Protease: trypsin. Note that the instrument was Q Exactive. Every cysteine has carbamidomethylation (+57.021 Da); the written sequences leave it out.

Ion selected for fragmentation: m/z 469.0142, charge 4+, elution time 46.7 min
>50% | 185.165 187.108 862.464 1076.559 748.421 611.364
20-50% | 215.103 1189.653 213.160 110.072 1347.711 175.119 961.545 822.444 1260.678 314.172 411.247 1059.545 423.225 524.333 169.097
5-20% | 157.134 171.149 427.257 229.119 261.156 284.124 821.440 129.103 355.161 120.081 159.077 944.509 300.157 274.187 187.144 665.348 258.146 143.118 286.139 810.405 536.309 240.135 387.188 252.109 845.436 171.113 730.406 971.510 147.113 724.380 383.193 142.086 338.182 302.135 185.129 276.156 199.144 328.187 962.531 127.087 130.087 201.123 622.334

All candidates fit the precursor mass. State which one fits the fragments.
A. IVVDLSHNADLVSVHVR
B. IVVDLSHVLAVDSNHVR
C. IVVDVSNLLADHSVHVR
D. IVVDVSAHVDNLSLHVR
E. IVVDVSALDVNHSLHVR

Choice E, IVVDVSALDVNHSLHVR.

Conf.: very strong
Matched peaks: y1 = 175.119; y2 = 274.187; y3 = 411.247; y4 = 524.333; y5 = 611.364; y6 = 748.421; y7 = 862.464; y9 = 1076.559; y10 = 1189.653; y11 = 1260.678; y12 = 1347.711; b2 = 213.160; b4 = 427.257; y6-H2O = 730.406; y7-NH3 = 845.436; y7-NH3^2+ = 423.225; y8-NH3 = 944.509; y11-NH3^2+ = 622.334; y12-H2O^2+ = 665.348; a2 = 185.165; AL-CO internal = 157.134; SA internal = 159.077; VS-H2O internal = 169.097; VV-CO internal = 171.149; AL internal = 185.129; VS internal = 187.108; VV internal = 199.144; SL internal = 201.123; VD internal = 215.103; LD internal = 229.119; VSA-H2O internal = 240.135; NH internal = 252.109; VSA internal = 258.146; DVS-H2O internal = 284.124; ALD internal = 300.157; DVS internal = 302.135; VVD internal = 314.172; LDV internal = 328.187; HSL internal = 338.182; SALD internal = 387.188; immonium H = 110.072